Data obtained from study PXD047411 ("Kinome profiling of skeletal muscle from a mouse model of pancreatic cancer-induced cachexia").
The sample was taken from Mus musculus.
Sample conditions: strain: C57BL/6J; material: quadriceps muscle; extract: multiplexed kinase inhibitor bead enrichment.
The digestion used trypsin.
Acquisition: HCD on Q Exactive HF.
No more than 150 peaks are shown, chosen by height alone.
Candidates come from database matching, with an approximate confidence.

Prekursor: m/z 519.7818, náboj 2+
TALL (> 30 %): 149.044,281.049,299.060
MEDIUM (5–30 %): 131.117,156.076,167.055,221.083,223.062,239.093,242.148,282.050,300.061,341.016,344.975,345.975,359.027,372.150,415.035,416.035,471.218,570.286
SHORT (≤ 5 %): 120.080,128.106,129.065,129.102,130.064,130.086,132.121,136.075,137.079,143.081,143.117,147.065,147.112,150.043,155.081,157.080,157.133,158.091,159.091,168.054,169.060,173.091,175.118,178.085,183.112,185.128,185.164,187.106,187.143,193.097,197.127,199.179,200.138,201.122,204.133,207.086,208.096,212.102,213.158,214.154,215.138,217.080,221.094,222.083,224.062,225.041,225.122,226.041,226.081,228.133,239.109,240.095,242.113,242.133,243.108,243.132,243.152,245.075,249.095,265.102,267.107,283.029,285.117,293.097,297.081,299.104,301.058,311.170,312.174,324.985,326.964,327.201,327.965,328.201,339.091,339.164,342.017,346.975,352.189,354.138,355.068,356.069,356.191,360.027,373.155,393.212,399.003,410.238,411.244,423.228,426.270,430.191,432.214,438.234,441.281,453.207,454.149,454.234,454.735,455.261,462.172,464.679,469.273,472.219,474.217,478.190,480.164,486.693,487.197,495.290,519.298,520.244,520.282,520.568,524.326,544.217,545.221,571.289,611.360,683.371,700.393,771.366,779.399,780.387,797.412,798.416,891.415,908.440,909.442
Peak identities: y1 (156.076), y2 (285.117), y3 (372.150), y4 (471.218), y5 (570.286), y6 (683.371), y7 (797.412), b2 (242.148), b3 (356.191), b4 (469.273), y2-H2O (267.107), y3-H2O (354.138), y4-H2O (453.207), y7-H2O (779.399), y7-NH3 (780.387), y8-NH3 (908.440), y8-H2O^2 (454.234), b2-NH3 (225.122), b3-NH3 (339.164), a2 (214.154), a4 (441.281), y1 M+1 (157.080), b2 M+1 (243.152), y3 M+1 (373.155), y8-H2O^2 M+1 (454.735), y4 M+1 (472.219), y5 M+1 (571.289), y7 M+1 (798.416), y8-NH3 M+1 (909.442)
Best match: IQNIVVSEH (confidence 90%)
Modifications: none; Theoretical neutral mass: 1037.5506 Da; Mass error: -1.5 ppm; Share of listed intensity explained: 14%; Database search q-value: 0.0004; From protein: Titin (Ttn, A2ASS6); Protein positions: 9728-9736; Taxon: Mus musculus; Precursor neutral mass: 1037.549 Da; Order not shown by the fragments: I1-Q2